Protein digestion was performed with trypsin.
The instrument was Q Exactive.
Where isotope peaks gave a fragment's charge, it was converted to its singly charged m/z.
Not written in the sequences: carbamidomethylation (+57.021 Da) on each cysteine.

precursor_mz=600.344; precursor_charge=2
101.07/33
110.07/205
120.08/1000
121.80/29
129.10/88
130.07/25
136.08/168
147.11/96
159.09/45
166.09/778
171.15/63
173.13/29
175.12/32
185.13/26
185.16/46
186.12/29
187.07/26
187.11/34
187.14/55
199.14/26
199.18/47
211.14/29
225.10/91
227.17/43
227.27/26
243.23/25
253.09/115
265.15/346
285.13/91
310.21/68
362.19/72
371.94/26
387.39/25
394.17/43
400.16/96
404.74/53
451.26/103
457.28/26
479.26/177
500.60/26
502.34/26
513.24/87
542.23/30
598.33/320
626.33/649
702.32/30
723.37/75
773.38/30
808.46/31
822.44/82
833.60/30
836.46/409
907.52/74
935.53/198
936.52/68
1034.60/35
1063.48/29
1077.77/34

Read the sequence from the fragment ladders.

The precursor is at m/z 600.344, its charge is 2+, and its neutral mass is 1198.673 Da.

b series, read from the N-terminus, starting from a proton (1.007):
b2 227.17: +226.16 = a gap consistent with L/I + L/I
b4 479.26: +252.09 = perhaps D + H (order unknown)
b5 626.33: +147.07 = F
b6 723.37: +97.04 = P
b7 836.46: +113.09 = L/I
b8 935.53: +99.07 = V
b9 1034.60: +99.07 = V
What is left from the last b ion to MH+ less water: 147.07 = F

Partial sequence: <226.16><252.09>FPLVVF. Any L could be I.

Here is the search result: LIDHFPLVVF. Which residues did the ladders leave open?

- LI: calculated 226.168, observed 226.16
- DH: calculated 252.086, observed 252.09
The whole peptide comes to 1198.675 Da, against 1198.673 measured.

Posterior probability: 0.99
Matched peaks: 166.09 -> y1 +F; 265.15 -> y2 +V; 227.17 -> b2 +LI; 479.26 -> b4 +DH; 626.33 -> b5 +F; 723.37 -> b6 +P; 362.19 -> b6(2+); 836.46 -> b7 +L; 935.53 -> b8 +V; 1034.60 -> b9 +V; 199.18 -> a2; 451.26 -> a4; 598.33 -> a5; 171.15 -> int(VV-CO); 199.14 -> int(VV); 211.14 -> int(PL); 225.10 -> int(DH-CO); 253.09 -> int(DH); 285.13 -> int(HF); 310.21 -> int(PLV); 400.16 -> int(DHF); 457.28 -> int(FPLV); 513.24 -> int(IDHF); 110.07 -> H immonium; 120.08 -> F immonium